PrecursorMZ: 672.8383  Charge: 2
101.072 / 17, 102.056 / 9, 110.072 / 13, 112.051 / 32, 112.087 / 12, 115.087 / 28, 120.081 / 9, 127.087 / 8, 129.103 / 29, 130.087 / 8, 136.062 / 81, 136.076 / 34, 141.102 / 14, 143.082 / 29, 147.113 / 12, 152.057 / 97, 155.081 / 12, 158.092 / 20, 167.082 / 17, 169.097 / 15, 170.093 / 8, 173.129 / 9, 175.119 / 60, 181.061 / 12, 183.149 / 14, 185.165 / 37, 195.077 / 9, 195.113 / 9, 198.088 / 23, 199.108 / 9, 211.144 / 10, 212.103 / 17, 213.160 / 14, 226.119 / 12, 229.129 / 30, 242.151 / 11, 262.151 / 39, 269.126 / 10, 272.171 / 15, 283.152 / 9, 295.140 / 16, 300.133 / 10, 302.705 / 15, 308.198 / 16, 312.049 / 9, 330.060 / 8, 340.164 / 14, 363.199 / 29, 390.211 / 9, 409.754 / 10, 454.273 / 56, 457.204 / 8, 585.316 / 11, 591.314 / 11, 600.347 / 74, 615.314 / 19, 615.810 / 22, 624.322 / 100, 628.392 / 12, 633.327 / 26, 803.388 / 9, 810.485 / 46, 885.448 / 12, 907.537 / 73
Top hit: AAS[+79.9663]QPPIPISQR
Conf.: 99%
Other candidates: none in contention
Calculated monoisotopic mass: 1343.6599 Da
Bonds covered: 6 of 11
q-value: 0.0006
From protein: Uncharacterized protein (NCU09096, Q7SFQ4)
Fragment assignments: y5 at 600.347, y8 at 907.537, y1 at 175.119, y8++ at 454.273, y7 at 810.485, b2 at 143.082, a2 at 115.087, y1-NH3 at 158.092, b3-H3PO4 at 212.103, imm. Q at 101.072, PPI internal at 308.198, b4-H3PO4 at 340.164, imm. R-NH3 at 112.087, y3 at 390.211

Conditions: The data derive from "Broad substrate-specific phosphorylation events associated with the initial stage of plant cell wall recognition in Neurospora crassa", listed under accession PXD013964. Species of origin: Neurospora crassa. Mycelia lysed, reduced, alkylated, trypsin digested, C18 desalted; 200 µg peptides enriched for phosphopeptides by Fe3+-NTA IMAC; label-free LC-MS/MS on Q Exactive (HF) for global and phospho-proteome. Proteolysis was carried out with trypsin.